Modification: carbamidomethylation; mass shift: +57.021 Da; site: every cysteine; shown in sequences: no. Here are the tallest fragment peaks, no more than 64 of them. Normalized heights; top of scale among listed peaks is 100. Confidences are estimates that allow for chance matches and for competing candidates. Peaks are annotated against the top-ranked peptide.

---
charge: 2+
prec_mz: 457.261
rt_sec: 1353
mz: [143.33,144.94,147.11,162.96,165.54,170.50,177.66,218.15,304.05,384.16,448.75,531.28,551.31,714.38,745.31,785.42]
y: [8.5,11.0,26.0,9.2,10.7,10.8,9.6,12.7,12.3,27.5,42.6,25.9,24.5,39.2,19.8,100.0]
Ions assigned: 147.11 [y1 +K], 218.15 [y2 +A], 551.31 [y5 +YGL], 714.38 [y6 +Y], 785.42 [y7 +A], 448.75 [prec-17(2+)], 384.16 [YYG internal]
Interpretation: KAYYGLAK
Chance of being right: 99%
PTMs: none | Elemental formula: C44H68N10O11 | Calculated mass: 912.5069 Da | Bond coverage: 5 of 7 | Measured neutral mass: 912.507 Da

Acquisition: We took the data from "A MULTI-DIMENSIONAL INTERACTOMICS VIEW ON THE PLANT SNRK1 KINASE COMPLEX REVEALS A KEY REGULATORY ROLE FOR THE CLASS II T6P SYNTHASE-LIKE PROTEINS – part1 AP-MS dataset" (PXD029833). Sample organism: Arabidopsis thaliana. The protein sample was treated with trypsin for digestion.